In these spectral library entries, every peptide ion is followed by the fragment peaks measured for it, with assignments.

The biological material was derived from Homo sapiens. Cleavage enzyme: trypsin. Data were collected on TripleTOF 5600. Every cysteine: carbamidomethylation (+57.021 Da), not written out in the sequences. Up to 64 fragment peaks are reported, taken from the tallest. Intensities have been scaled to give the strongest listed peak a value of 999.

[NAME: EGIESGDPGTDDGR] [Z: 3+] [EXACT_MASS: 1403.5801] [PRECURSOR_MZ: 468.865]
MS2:
423.187  999
462.751  691
463.263  690
350.155  630 <y7-H2O++>
699.313  621 <y7-H2O>
232.141  583 <y2>
359.162  577 <y7++>
570.790  568
620.277  492
86.096  463 <imm(L/I)>
324.159  429
717.321  410 <y7>
620.252  378 <y6>
602.255  361 <y6-H2O>
473.277  334
102.056  331 <a1>
462.194  317 <y4>
347.170  308 <y3>
571.299  302
544.289  296
181.100  294
84.044  291 <imm(E-H2O)>
673.326  290
254.152  279
591.266  277
522.260  253
544.270  248
527.284  222
199.075  213
563.231  210
350.169  202
744.422  199
371.128  197
260.088  196 <int(SGD)>
609.278  188
673.303  186
563.252  185 <y5>
424.206  177
699.274  170
562.293  167
487.272  160
300.157  160 <b3>
352.145  158
430.231  158
480.200  156
688.276  148 <b7>
255.096  143
175.119  138 <y1>
217.081  132
282.138  132
589.308  132
592.289  132
602.230  132
700.292  132 <y7-NH3>
571.269  125
414.175  124
411.193  119 <b4-H2O>
591.300  119
Reliability: near certain, 99%

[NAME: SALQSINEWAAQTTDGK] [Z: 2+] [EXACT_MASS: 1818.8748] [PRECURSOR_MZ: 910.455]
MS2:
720.365  999 <y7>
1220.596  763
977.472  759 <y9>
1220.561  720 <y11>
86.099  555 <imm(L/I)>
420.210  554 <y4>
1420.717  459
791.428  397
204.137  391 <y2>
430.185  380
272.163  370 <b3>
341.190  368
1421.688  368
632.305  351
1333.622  341 <y12>
1203.533  324 <y11-NH3>
649.324  320
521.255  304 <y5>
521.275  304
400.229  298 <b4>
791.373  277
649.307  276 <y6>
977.511  254
555.241  251
159.077  229 <b2>
1334.679  229
244.099  227
683.318  227
357.145  211
1106.541  211
319.171  207
765.877  206 <y14-H2O++>
843.439  205 <b8>
242.144  204
242.162  204
311.178  204
323.191  195
452.222  188
774.365  188 <y8-NH3>
227.141  188
294.146  188
685.345  188
720.336  187
469.232  184 <b5-H2O>
521.240  184
1220.629  184
1420.682  184 <y13>
319.152  182
503.251  182 <y5-H2O>
1403.660  180 <y13-NH3>
1420.638  174
459.258  171 <a5>
434.208  165
470.242  165
487.258  165 <b5>
631.329  161
329.194  159
469.263  159
101.073  159 <imm(Q)>
216.104  159
329.171  159
501.223  159
631.301  159 <y6-H2O>
1221.524  149
Reliability: near certain, 99%

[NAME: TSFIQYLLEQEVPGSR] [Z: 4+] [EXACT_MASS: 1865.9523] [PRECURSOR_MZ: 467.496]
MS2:
416.228  999 <y4>
399.197  113 <y4-NH3>
318.146  113 <b3-H2O>
319.173  101 <y3>
240.096  93 <int(EQ-H2O)>
740.359  91 <b6>
208.616  77 <y4++>
258.108  68 <int(EQ)>
644.338  63 <y6>
102.053  55
336.148  53
84.043  53
86.096  52 <imm(L/I)>
515.294  51 <y5>
853.434  50 <b7>
336.167  45
136.076  43 <imm(Y)>
369.135  41
449.242  41 <b4>
243.139  40
371.190  40
241.082  37
215.138  36
577.312  36
776.386  36
352.111  33
262.151  30 <y2>
712.381  30
519.284  30 <int(YLLE)>
722.375  30
835.410  29
901.460  29
302.155  29
120.077  28
613.338  28
817.438  27
101.071  26 <imm(Q)>
175.115  25
647.350  25
621.312  25
277.156  25 <int(YL)>
398.213  25 <y4-H2O>
421.244  24 <a4>
722.344  23 <b6-H2O>
129.064  23
243.124  23
233.162  23
704.318  23
302.138  22
212.102  22
500.254  22
772.376  22
772.423  21
835.466  21
966.544  21 <b8>
242.112  20 <int(PGS)>
259.144  20
577.279  20
405.220  20
854.490  20
1095.547  18
227.173  18 <int(LL)>
356.194  18
249.160  18 <int(YL-CO)>
Reliability: near certain, 99%

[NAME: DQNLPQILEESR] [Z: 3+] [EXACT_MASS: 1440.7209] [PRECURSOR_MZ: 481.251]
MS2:
633.318  999 <y5>
86.095  625 <imm(L/I)>
591.368  578
492.302  492
520.244  423 <y4>
791.489  357
746.396  351 <y6>
520.225  334
262.149  332 <y2>
391.197  331 <y3>
136.072  329
690.441  317
615.313  314 <y5-H2O>
244.092  288 <b2>
530.335  269
746.426  264
609.320  246
358.135  242 <b3>
471.225  242 <b4>
955.560  230
633.350  222
472.221  219
201.120  202
971.542  202
175.116  199 <y1>
235.113  199
443.220  197
120.076  196
312.177  196
809.419  196 <b7>
353.219  177
393.220  177
247.126  175
254.148  175
396.220  175
471.209  175
595.766  175
677.406  159
440.180  159
695.410  153
101.070  153 <imm(Q)>
609.351  153
756.387  153
696.342  143 <b6>
651.394  137
781.430  131
215.136  131
226.120  131
272.166  131
325.226  131
409.205  131
472.297  131
721.312  131
756.420  131
885.401  131
650.424  121
270.185  115
597.342  115
422.224  115
486.280  115
487.331  115
525.291  115
550.285  115
646.393  115
Reliability: near certain, 99%